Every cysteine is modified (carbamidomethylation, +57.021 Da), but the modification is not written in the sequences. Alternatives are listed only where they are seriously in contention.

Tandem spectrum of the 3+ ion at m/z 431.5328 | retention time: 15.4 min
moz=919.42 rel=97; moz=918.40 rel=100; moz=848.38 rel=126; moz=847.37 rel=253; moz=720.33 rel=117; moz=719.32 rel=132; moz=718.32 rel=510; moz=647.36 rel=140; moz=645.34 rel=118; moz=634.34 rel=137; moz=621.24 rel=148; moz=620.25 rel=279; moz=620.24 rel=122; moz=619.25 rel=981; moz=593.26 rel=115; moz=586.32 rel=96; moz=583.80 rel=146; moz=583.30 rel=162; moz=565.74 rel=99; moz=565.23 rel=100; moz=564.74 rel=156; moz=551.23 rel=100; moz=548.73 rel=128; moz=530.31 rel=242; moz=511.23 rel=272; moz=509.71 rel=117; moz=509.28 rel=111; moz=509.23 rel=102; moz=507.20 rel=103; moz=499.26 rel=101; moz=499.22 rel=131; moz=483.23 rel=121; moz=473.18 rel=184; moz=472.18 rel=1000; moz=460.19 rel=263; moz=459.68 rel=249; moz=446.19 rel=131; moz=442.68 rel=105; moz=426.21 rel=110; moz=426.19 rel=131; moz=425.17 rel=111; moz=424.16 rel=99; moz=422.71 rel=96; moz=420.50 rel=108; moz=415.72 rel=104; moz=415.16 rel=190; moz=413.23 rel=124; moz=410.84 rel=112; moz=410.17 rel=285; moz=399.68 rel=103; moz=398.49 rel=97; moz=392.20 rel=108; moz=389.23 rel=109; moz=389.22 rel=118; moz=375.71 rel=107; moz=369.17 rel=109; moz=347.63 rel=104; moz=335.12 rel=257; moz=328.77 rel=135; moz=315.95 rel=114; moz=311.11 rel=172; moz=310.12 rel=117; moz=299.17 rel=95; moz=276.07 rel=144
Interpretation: M[Oxidation]QVAEVFHCR
Assignment confidence: 0.99
Molecular formula: C54H85N17O16S2
Calculated mass: 1291.5802 Da
Matched intensity: 40%
Bonds covered: 7 of 9
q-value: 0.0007
Order taken from the database: M1-Q2, C9-R10
Peaks accounted for: y3 472.18; y4 619.25; y5 718.32; y2 335.12; y6 847.37; y7^2 459.68; y3+i 473.18; b2 276.07; y5+i 719.32; b4 446.19; y6+i 848.38; y4+i 620.24; y8^2 509.28; y7 918.40; y6^2 424.16

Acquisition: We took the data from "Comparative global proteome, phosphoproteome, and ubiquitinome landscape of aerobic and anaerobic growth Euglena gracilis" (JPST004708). Organism(s): Euglena gracilis. Guanidine lysis, reduction/alkylation, methanol/chloroform precipitation, Trypsin/Lys-C digestion; K-epsilon-GG peptide immunoaffinity enrichment; nanoElute 2 LC with timsTOF HT, 60 min DDA, FragPipe search. Recorded for this sample: strain: NIES-48; material: cells; treatment: anaerobic (sealed, dark, no shaking, 2 days); medium: nitrogen-free modified Cramer-Myers medium pH 3.5; extract: K-epsilon-GG ubiquitin remnant peptide enrichment; method: timsTOF HT, 60 min gradient, DDA. The enzyme used for digestion was trypsin. Low-resolution MS/MS; allow 0.5 m/z on fragment masses.